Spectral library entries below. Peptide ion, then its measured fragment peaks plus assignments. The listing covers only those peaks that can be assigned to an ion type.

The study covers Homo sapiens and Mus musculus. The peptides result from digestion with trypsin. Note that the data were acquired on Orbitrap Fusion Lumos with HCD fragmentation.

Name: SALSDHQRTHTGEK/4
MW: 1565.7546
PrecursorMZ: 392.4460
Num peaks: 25
147.1128 362 y1
159.0765 320 b2
253.0934 65 internal DH
258.1454 55 y2-H2O
333.1773 180 y3
340.1255 90 internal SDH
365.1880 77 y9 3+
403.5305 60 y10 3+
432.5405 133 y11 3+
432.8760 160 y11 3+ isotope
434.2251 250 y4
469.7449 51 y8-H2O 2+
470.2371 180 y12 3+
474.2251 63 b5
478.7504 172 y8 2+
538.2704 102 y9-H2O 2+
547.2799 427 y9 2+
595.7861 80 y10-H2O 2+
604.7922 200 y10 2+
639.3034 324 y11-H2O 2+
648.3083 999 y11 2+
672.3284 46 y6
704.8531 57 y12 2+
828.4269 71 y7
956.4879 79 y8
Estimated confidence: high, 99%

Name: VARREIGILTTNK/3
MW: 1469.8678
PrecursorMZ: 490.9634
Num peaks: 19
147.1129 270 y1
244.1295 115 y2-NH3
261.1561 155 y2
306.6830 93 b5 2+
448.2779 222 b8 2+
463.2516 79 y4
484.9602 194 parent-H2O 3+
485.2893 541 parent-NH3 3+
504.8200 330 b9 2+
546.3381 250 b10-H2O 2+
555.3434 427 b10 2+
576.3354 82 y5
596.8619 388 b11-H2O 2+
605.8676 610 b11 2+
653.8833 84 b12-H2O 2+
654.3785 135 b12-NH3 2+
662.8888 999 b12 2+
765.4363 140 b7-NH3
878.5196 163 b8-NH3
Estimated confidence: high, 99%

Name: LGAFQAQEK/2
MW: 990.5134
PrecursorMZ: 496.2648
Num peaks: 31
143.1180 94 a2
147.1129 113 y1
171.1129 364 b2
191.1180 88 internal AF-CO
200.1036 17 internal QA
219.1131 32 internal AF
242.1502 173 b3
258.1453 36 y2-H2O
276.1346 79 internal FQ
276.1556 61 y2
311.1360 25 internal AQE-H2O
329.1445 18 internal AQE
347.1717 33 internal AFQ
367.1798 28 y6-NH3 2+
375.6930 69 y6 2+
386.2041 52 y3-H2O
387.1882 64 y3-NH3
404.2146 62 y3
457.2051 19 internal QAQE
458.2273 80 y4-NH3
475.2515 287 y4
487.2570 38 parent-H2O 2+
585.2991 54 y5-H2O
586.2830 147 y5-NH3
603.3094 277 y5
699.3508 17 b7-NH3
750.3780 474 y6
821.4148 374 y7
860.4288 17 y8-H2O
861.4124 38 y8-NH3
878.4358 999 y8
Estimated confidence: high, 99%

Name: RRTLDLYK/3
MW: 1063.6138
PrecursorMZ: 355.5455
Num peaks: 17
147.1127 76 y1
207.6322 13 b3 2+
264.1744 13 b4 2+
292.1645 11 y2-H2O
310.1762 29 y2
312.6825 15 b5-H2O 2+
313.1748 26 b5-NH3 2+
321.6877 999 b5 2+
378.2300 116 b6 2+
397.2303 27 b3-NH3
459.7613 41 b7 2+
510.3143 14 b4-NH3
538.2875 11 y4
625.3406 77 b5-NH3
642.3668 24 b5
738.4241 31 b6-NH3
755.4497 23 b6
Estimated confidence: high, 99%

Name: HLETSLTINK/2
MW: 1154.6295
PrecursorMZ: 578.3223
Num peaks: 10
147.1128 476 y1
223.1554 430 a2
251.1505 708 b2
261.1560 566 y2
681.3568 199 b6
764.3931 457 b7-H2O
776.4507 201 y7
782.4028 402 b7
905.4929 999 y8
1018.5775 601 y9
Estimated confidence: high, 99%

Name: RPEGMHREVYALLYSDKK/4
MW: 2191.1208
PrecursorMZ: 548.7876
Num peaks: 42
147.1130 61 y1
244.1296 37 internal DK
257.1978 16 y2-H2O
275.2083 158 y2
313.1514 15 internal SDK-H2O
320.6695 79 y5 2+
331.1620 25 internal SDK
348.1196 15 internal YSD-H2O
364.8513 27 b9 3+
366.1304 26 internal YSD
377.2120 73 y6 2+
383.2047 15 b3
390.2358 38 y3
419.2059 68 b10 3+
433.7540 21 y7 2+
442.8849 121 b11 3+
459.2576 19 y4-H2O
477.2679 243 y4
479.2148 15 internal LYSD
480.5799 19 b12 3+
480.9141 19 b12 3+ isotope
494.2257 27 internal YSDK
497.2393 25 b8 2+
544.5356 17 parent-NH3 4+
546.7744 76 b9 2+
622.3207 47 y5-H2O
628.3052 208 b10 2+
640.3315 647 y5
655.3130 33 b11-NH3 2+
663.8239 978 b11 2+
711.3600 17 b12-H2O 2+
711.8569 27 b12-NH3 2+
720.3663 999 b12 2+
735.4052 17 y6-H2O
753.4156 302 y6
776.9078 329 b13 2+
858.4398 17 b14 2+
858.9407 21 b14 2+ isotope
866.4998 49 y7
937.5361 16 y8
959.4688 44 b16 2+
959.9706 67 b16 2+ isotope
Estimated confidence: high, 99%